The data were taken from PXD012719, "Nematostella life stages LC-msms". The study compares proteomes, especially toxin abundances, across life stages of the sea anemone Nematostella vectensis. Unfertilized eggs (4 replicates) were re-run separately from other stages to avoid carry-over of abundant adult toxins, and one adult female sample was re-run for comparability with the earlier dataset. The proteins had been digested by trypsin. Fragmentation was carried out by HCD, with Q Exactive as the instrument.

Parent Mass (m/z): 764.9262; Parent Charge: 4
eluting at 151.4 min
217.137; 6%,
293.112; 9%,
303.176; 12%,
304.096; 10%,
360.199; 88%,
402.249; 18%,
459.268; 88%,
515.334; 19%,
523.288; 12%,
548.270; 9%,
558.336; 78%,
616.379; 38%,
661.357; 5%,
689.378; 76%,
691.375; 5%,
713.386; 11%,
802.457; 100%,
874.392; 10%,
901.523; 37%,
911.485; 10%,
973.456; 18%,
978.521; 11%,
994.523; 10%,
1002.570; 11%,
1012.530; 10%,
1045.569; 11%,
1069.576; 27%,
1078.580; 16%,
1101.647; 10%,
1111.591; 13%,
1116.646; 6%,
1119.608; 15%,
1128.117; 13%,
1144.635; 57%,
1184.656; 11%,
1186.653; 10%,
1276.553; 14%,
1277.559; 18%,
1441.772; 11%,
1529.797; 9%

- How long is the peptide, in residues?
  29 residues.

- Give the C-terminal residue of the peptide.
  Residue: arginine (R).

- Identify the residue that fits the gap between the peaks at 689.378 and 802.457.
  Gap 113.079: leucine or isoleucine (L/I), residue mass 113.084.

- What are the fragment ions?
  303.176 is y(3) +AGR | 360.199 is y(4) +G | 459.268 is y(5) +V | 558.336 is y(6) +V | 689.378 is y(7) +M | 802.457 is y(8) +I | 901.523 is y(9) +V | 1002.570 is y(10) +T | 1101.647 is y(11) +V | 548.270 is b(5) | 661.357 is b(6) +L | 1045.569 is b(9) +IDR | 523.288 is b(9)^2 | 1144.635 is b(10) +V | 1441.772 is b(13) +PEA | 978.521 is b(18)^2 | 1078.580 is b(20)^2 +VT | 1128.117 is b(21)^2 +V | 1184.656 is b(22)^2 +I | 1069.576 is b(20)-18^2 | 1119.608 is b(21)-17^2 | 1116.646 is a(10) | 293.112 is internal-YE

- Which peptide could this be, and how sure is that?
  AIYEALIDRVPEASKDAIVTVIMVVGAGR (confident)

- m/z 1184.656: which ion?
  m/z 1184.656: b(22)^2, the first 22 residues (AIYEALIDRVPEASKDAIVTVI), charge 2+.

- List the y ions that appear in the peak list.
  y3, y4, y5, y6, y7, y8, y9, y10 and y11.

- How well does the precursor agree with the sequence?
  The calculated m/z comes out at 764.9258, for an error of +0.6 ppm.